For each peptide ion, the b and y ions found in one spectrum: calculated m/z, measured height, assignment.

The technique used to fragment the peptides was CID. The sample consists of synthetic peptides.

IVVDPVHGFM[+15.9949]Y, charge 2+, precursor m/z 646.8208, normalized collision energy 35
moz = 1179.55 h = 30 id = y(10)
moz = 1111.56 h = 120 id = b(10)
moz = 1080.48 h = 999 id = y(9)
moz = 981.41 h = 410 id = y(8)
moz = 964.53 h = 220 id = b(9)
moz = 866.39 h = 410 id = y(7)
moz = 817.46 h = 20 id = b(8)
moz = 769.33 h = 20 id = y(6)
moz = 760.44 h = 50 id = b(7)
moz = 670.27 h = 80 id = y(5)
moz = 623.38 h = 120 id = b(6)
moz = 590.28 h = 70 id = y(10)^2
moz = 556.28 h = 819 id = b(10)^2
moz = 540.74 h = 340 id = y(9)^2
moz = 533.21 h = 80 id = y(4)
moz = 524.31 h = 60 id = b(5)
moz = 491.21 h = 20 id = y(8)^2
moz = 482.77 h = 30 id = b(9)^2
moz = 476.18 h = 10 id = y(3)
moz = 433.70 h = 80 id = y(7)^2
moz = 427.26 h = 170 id = b(4)
moz = 329.12 h = 100 id = y(2)
moz = 312.23 h = 70 id = b(3)
moz = 213.16 h = 190 id = b(2)

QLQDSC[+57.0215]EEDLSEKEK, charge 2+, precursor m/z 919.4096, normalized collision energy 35
moz = 1468.61 h = 114 id = y(12)
moz = 1353.58 h = 428 id = y(11)
moz = 1266.55 h = 114 id = y(10)
moz = 1106.52 h = 171 id = y(9)
moz = 1105.41 h = 171 id = b(9)
moz = 977.48 h = 171 id = y(8)
moz = 861.34 h = 29 id = b(7)
moz = 855.38 h = 628 id = y(14)^2
moz = 848.44 h = 200 id = y(7)
moz = 846.36 h = 200 id = b(14)^2
moz = 781.84 h = 57 id = b(13)^2
moz = 734.81 h = 314 id = y(12)^2
moz = 733.41 h = 999 id = y(6)
moz = 732.30 h = 57 id = b(6)
moz = 677.30 h = 571 id = y(11)^2
moz = 620.33 h = 285 id = y(5)
moz = 572.27 h = 57 id = b(5)
moz = 533.29 h = 257 id = y(4)
moz = 485.24 h = 57 id = b(4)
moz = 404.25 h = 171 id = y(3)
moz = 370.21 h = 86 id = b(3)

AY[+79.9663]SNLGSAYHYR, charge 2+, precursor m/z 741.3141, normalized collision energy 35
moz = 1307.51 h = 130 id = b(11)
moz = 1167.55 h = 80 id = y(10)
moz = 1144.45 h = 180 id = b(10)
moz = 1080.52 h = 140 id = y(9)
moz = 1007.39 h = 80 id = b(9)
moz = 966.48 h = 210 id = y(8)
moz = 853.40 h = 999 id = y(7)
moz = 844.32 h = 50 id = b(8)
moz = 796.37 h = 250 id = y(6)
moz = 773.29 h = 40 id = b(7)
moz = 709.34 h = 460 id = y(5)
moz = 705.80 h = 160 id = y(11)^2
moz = 686.25 h = 90 id = b(6)
moz = 654.26 h = 60 id = b(11)^2
moz = 638.30 h = 380 id = y(4)
moz = 629.23 h = 440 id = b(5)
moz = 584.28 h = 420 id = y(10)^2
moz = 572.73 h = 20 id = b(10)^2
moz = 540.76 h = 50 id = y(9)^2
moz = 516.15 h = 120 id = b(4)
moz = 483.74 h = 60 id = y(8)^2
moz = 475.24 h = 420 id = y(3)
moz = 427.20 h = 10 id = y(7)^2
moz = 402.11 h = 70 id = b(3)
moz = 398.69 h = 10 id = y(6)^2
moz = 338.18 h = 180 id = y(2)
moz = 315.07 h = 170 id = b(2)

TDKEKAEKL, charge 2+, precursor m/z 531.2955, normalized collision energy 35
moz = 930.49 h = 20 id = b(8)
moz = 845.51 h = 80 id = y(7)
moz = 802.39 h = 120 id = b(7)
moz = 717.41 h = 130 id = y(6)
moz = 673.35 h = 40 id = b(6)
moz = 602.31 h = 20 id = b(5)
moz = 588.37 h = 100 id = y(5)
moz = 480.77 h = 50 id = y(8)^2
moz = 474.22 h = 90 id = b(4)
moz = 465.75 h = 999 id = b(8)^2
moz = 460.28 h = 120 id = y(4)
moz = 423.26 h = 709 id = y(7)^2
moz = 389.24 h = 30 id = y(3)
moz = 345.18 h = 40 id = b(3)
moz = 260.20 h = 80 id = y(2)
moz = 217.08 h = 70 id = b(2)

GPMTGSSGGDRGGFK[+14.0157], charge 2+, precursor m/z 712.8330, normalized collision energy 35
moz = 1270.58 h = 90 id = y(13)
moz = 1264.54 h = 220 id = b(14)
moz = 1139.54 h = 300 id = y(12)
moz = 1117.47 h = 40 id = b(13)
moz = 1060.45 h = 30 id = b(12)
moz = 1038.50 h = 370 id = y(11)
moz = 1003.43 h = 130 id = b(11)
moz = 981.47 h = 250 id = y(10)
moz = 894.44 h = 210 id = y(9)
moz = 847.33 h = 470 id = b(10)
moz = 807.41 h = 200 id = y(8)
moz = 750.39 h = 50 id = y(7)
moz = 732.30 h = 20 id = b(9)
moz = 693.37 h = 80 id = y(6)
moz = 684.32 h = 250 id = y(14)^2
moz = 675.28 h = 100 id = b(8)
moz = 635.80 h = 180 id = y(13)^2
moz = 632.77 h = 90 id = b(14)^2
moz = 618.26 h = 40 id = b(7)
moz = 578.34 h = 999 id = y(5)
moz = 570.28 h = 420 id = y(12)^2
moz = 531.22 h = 60 id = b(6)
moz = 519.75 h = 100 id = y(11)^2
moz = 502.22 h = 20 id = b(11)^2
moz = 447.73 h = 20 id = y(9)^2
moz = 444.19 h = 70 id = b(5)
moz = 422.24 h = 160 id = y(4)
moz = 404.21 h = 20 id = y(8)^2
moz = 387.17 h = 100 id = b(4)
moz = 375.70 h = 10 id = y(7)^2
moz = 365.22 h = 30 id = y(3)
moz = 308.20 h = 30 id = y(2)
moz = 286.12 h = 40 id = b(3)

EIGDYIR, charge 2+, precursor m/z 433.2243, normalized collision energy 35
moz = 623.31 h = 659 id = y(5)
moz = 566.29 h = 60 id = y(4)
moz = 451.27 h = 999 id = y(3)
moz = 415.18 h = 519 id = b(4)
moz = 312.16 h = 110 id = y(5)^2
moz = 288.20 h = 639 id = y(2)
moz = 243.13 h = 90 id = b(2)
moz = 175.12 h = 719 id = y(1)

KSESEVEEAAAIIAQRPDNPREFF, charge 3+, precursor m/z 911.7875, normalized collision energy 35
moz = 1357.68 h = 20 id = b(13)
moz = 1305.63 h = 140 id = y(10)
moz = 1303.13 h = 999 id = y(23)^2
moz = 1284.64 h = 30 id = b(23)^2
moz = 1259.61 h = 340 id = y(22)^2
moz = 1244.60 h = 40 id = b(12)
moz = 1211.10 h = 20 id = b(22)^2
moz = 1195.09 h = 490 id = y(21)^2
moz = 1177.57 h = 40 id = y(9)
moz = 1151.58 h = 190 id = y(20)^2
moz = 1146.58 h = 20 id = b(21)^2
moz = 1131.52 h = 60 id = b(11)
moz = 1087.06 h = 579 id = y(19)^2
moz = 1068.53 h = 20 id = b(20)^2
moz = 1060.48 h = 40 id = b(10)
moz = 1037.52 h = 619 id = y(18)^2
moz = 1021.47 h = 110 id = y(8)
moz = 1020.01 h = 40 id = b(19)^2
moz = 989.44 h = 60 id = b(9)
moz = 973.00 h = 370 id = y(17)^2
moz = 962.98 h = 629 id = b(18)^2
moz = 924.42 h = 40 id = y(7)
moz = 918.41 h = 30 id = b(8)
moz = 872.96 h = 110 id = y(15)^2
moz = 856.94 h = 270 id = b(16)^2
moz = 837.44 h = 220 id = y(14)^2
moz = 809.39 h = 859 id = y(6)
moz = 801.92 h = 80 id = y(13)^2
moz = 789.36 h = 60 id = b(7)
moz = 778.89 h = 20 id = b(15)^2
moz = 745.38 h = 100 id = y(12)^2
moz = 714.86 h = 20 id = b(14)^2
moz = 695.35 h = 120 id = y(5)
moz = 688.84 h = 50 id = y(11)^2
moz = 679.35 h = 30 id = b(13)^2
moz = 660.32 h = 130 id = b(6)
moz = 653.32 h = 30 id = y(10)^2
moz = 622.80 h = 10 id = b(12)^2
moz = 598.30 h = 30 id = y(4)
moz = 589.29 h = 20 id = y(9)^2
moz = 566.26 h = 30 id = b(11)^2
moz = 561.25 h = 60 id = b(5)
moz = 530.74 h = 20 id = b(10)^2
moz = 511.24 h = 20 id = y(8)^2
moz = 462.71 h = 10 id = y(7)^2
moz = 459.71 h = 10 id = b(8)^2
moz = 442.20 h = 10 id = y(3)
moz = 432.21 h = 10 id = b(4)
moz = 345.18 h = 10 id = b(3)

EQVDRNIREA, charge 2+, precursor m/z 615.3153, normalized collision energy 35
moz = 1011.53 h = 30 id = b(8)
moz = 855.43 h = 50 id = b(7)
moz = 758.43 h = 110 id = y(6)
moz = 742.35 h = 30 id = b(6)
moz = 628.30 h = 70 id = b(5)
moz = 602.33 h = 200 id = y(5)
moz = 570.79 h = 809 id = b(9)^2
moz = 550.79 h = 659 id = y(9)^2
moz = 506.27 h = 529 id = b(8)^2
moz = 488.28 h = 90 id = y(4)
moz = 486.76 h = 90 id = y(8)^2
moz = 472.20 h = 20 id = b(4)
moz = 437.23 h = 50 id = y(7)^2
moz = 428.22 h = 70 id = b(7)^2
moz = 379.72 h = 999 id = y(6)^2
moz = 375.20 h = 90 id = y(3)
moz = 371.68 h = 60 id = b(6)^2
moz = 357.18 h = 20 id = b(3)
moz = 258.11 h = 50 id = b(2)

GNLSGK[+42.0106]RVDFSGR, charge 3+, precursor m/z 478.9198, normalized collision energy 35
moz = 680.34 h = 10 id = y(6)
moz = 632.34 h = 410 id = y(11)^2
moz = 599.31 h = 10 id = b(6)
moz = 581.27 h = 140 id = y(5)
moz = 575.80 h = 999 id = y(10)^2
moz = 558.79 h = 30 id = b(10)^2
moz = 532.29 h = 589 id = y(9)^2
moz = 503.78 h = 50 id = y(8)^2
moz = 485.26 h = 10 id = b(9)^2
moz = 466.24 h = 110 id = y(4)
moz = 429.21 h = 20 id = b(5)
moz = 427.75 h = 170 id = b(8)^2
moz = 418.72 h = 150 id = y(7)^2
moz = 372.19 h = 60 id = b(4)
moz = 319.17 h = 20 id = y(3)
moz = 285.16 h = 110 id = b(3)
moz = 172.07 h = 100 id = b(2)